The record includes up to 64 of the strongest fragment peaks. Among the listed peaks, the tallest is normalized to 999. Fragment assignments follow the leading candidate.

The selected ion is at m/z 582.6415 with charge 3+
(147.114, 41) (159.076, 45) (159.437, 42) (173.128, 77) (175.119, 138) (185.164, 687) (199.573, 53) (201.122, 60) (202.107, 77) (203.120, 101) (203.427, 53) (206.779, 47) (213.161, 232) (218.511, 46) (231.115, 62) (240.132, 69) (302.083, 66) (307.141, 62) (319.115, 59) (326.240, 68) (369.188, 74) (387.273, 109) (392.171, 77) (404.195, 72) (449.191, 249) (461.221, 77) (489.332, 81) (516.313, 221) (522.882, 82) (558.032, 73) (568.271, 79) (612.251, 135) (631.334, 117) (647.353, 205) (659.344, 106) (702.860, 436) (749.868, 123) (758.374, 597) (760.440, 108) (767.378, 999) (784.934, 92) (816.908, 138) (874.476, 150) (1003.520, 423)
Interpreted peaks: {"767.378": "y13(2+)", "185.164": "a2", "758.374": "y13-H2O(2+)", "702.860": "y12(2+)", "1003.520": "y8", "213.161": "b2", "516.313": "y4", "647.353": "y5", "874.476": "y7", "175.119": "y1", "816.908": "y14(2+)", "387.273": "y3", "760.440": "y6", "659.344": "y11(2+)"}
Peptide: LVESGEKENLMELVR (confidence 99%)
PTMs: none
Molecular formula: C74H128N20O26S
Matched intensity: 66%
Cleavages seen: 11 of 14
Precursor neutral mass: 1744.903 Da

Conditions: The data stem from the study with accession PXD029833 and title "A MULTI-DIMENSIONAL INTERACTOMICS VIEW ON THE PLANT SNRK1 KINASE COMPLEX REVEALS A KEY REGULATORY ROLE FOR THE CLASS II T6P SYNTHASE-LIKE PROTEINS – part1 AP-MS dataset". Species: Arabidopsis thaliana. The digest was prepared with trypsin.